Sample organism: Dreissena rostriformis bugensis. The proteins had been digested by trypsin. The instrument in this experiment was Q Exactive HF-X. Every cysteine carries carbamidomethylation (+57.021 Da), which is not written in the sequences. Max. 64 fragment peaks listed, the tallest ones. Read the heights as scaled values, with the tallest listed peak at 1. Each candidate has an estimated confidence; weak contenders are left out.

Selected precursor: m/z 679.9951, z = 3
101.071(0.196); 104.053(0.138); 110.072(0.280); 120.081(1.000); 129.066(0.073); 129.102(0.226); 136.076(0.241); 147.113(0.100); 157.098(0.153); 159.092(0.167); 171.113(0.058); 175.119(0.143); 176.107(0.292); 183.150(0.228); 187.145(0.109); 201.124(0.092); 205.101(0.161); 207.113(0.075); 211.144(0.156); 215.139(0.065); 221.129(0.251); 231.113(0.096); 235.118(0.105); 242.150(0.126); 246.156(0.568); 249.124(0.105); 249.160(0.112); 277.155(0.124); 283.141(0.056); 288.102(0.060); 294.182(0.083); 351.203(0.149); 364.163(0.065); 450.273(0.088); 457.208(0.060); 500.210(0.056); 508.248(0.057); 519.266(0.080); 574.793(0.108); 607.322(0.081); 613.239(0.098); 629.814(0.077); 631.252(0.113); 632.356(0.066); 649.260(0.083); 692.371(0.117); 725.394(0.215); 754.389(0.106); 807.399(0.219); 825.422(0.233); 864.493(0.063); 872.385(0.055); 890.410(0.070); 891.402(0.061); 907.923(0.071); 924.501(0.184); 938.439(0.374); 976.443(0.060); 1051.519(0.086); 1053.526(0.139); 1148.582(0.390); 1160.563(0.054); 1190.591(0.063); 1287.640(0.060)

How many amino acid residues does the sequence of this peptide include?
Residue count: 20.

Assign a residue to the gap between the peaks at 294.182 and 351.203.
The separation is 57.021, consistent with glycine (G) at residue mass 57.021.

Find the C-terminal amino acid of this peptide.
Lysine, symbol K.

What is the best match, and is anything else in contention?
AGGSASSMLQPLMDNQVGFK
Confidence in the match: almost certain
Competing matches: none close

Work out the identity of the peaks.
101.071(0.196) [a2]; 104.053(0.138) [imm(M)]; 110.072(0.280) [n/a]; 120.081(1.000) [imm(F)]; 129.066(0.073) [b2]; 129.102(0.226) [y1-H2O]; 136.076(0.241) [n/a]; 147.113(0.100) [y1]; 157.098(0.153) [internal VG]; 159.092(0.167) [n/a]; 171.113(0.058) [n/a]; 175.119(0.143) [n/a]; 176.107(0.292) [y3^2]; 183.150(0.228) [internal PL-CO]; 187.145(0.109) [n/a]; 201.124(0.092) [n/a]; 205.101(0.161) [n/a]; 207.113(0.075) [n/a]; 211.144(0.156) [internal PL]; 215.139(0.065) [n/a]; 221.129(0.251) [n/a]; 231.113(0.096) [n/a]; 235.118(0.105) [n/a]; 242.150(0.126) [internal LQ]; 246.156(0.568) [n/a]; 249.124(0.105) [n/a]; 249.160(0.112) [n/a]; 277.155(0.124) [y2-NH3]; 283.141(0.056) [n/a]; 288.102(0.060) [n/a]; 294.182(0.083) [y2]; 351.203(0.149) [y3]; 364.163(0.065) [n/a]; 450.273(0.088) [y4]; 457.208(0.060) [internal DNQV]; 500.210(0.056) [b7-H2O]; 508.248(0.057) [n/a]; 519.266(0.080) [n/a]; 574.793(0.108) [y10^2]; 607.322(0.081) [n/a]; 613.239(0.098) [n/a]; 629.814(0.077) [y11-H2O^2]; 631.252(0.113) [b8-H2O]; 632.356(0.066) [n/a]; 649.260(0.083) [b8]; 692.371(0.117) [y6]; 725.394(0.215) [n/a]; 754.389(0.106) [n/a]; 807.399(0.219) [y7]; 825.422(0.233) [n/a]; 864.493(0.063) [n/a]; 872.385(0.055) [b10-H2O]; 890.410(0.070) [b10]; 891.402(0.061) [n/a]; 907.923(0.071) [n/a]; 924.501(0.184) [n/a]; 938.439(0.374) [y8]; 976.443(0.060) [n/a]; 1051.519(0.086) [y9]; 1053.526(0.139) [n/a]; 1148.582(0.390) [y10]; 1160.563(0.054) [n/a]; 1190.591(0.063) [n/a]; 1287.640(0.060) [n/a]

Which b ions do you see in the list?
b2, b8 and b10.

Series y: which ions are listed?
y1, y2, y3, y4, y6, y7, y8, y9 and y10.